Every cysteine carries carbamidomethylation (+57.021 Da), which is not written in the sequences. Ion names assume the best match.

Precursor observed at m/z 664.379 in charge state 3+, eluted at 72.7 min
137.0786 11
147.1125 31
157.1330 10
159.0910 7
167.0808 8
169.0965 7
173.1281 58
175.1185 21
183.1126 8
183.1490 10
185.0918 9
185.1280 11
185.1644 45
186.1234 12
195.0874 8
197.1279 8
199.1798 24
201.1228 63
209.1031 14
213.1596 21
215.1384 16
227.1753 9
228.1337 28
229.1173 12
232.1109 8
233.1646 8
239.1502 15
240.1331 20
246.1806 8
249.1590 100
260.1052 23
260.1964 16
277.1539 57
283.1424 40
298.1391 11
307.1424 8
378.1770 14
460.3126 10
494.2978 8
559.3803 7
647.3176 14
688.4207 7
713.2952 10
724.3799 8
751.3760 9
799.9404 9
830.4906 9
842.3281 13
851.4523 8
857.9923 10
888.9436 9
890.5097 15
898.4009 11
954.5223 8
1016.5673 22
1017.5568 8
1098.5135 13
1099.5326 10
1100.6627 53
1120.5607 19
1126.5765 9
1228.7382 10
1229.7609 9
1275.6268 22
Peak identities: 147.11 y1 | 249.16 a2 | 260.20 y2 | 277.15 b2 | 460.31 y4 | 559.38 y5 | 688.42 y6 | 799.94 y14-NH3++ | 857.99 y15++ | 890.51 y8 | 1100.66 y10 | 1228.74 y11
ID: YLVQMQKPLTTEVTVLK, 99%
Modified residues: none | Cleavages seen: 9 of 16 | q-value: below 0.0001 | Observed mass: 1990.115 Da | Residues the ladder does not order: Y1-L2, V3-Q6, P8-L9, T14-V15

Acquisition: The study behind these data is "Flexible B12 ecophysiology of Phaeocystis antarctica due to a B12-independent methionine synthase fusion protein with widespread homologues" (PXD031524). The sample was taken from Phaeocystis antarctica. Digest: trypsin. Instrument used: Q Exactive.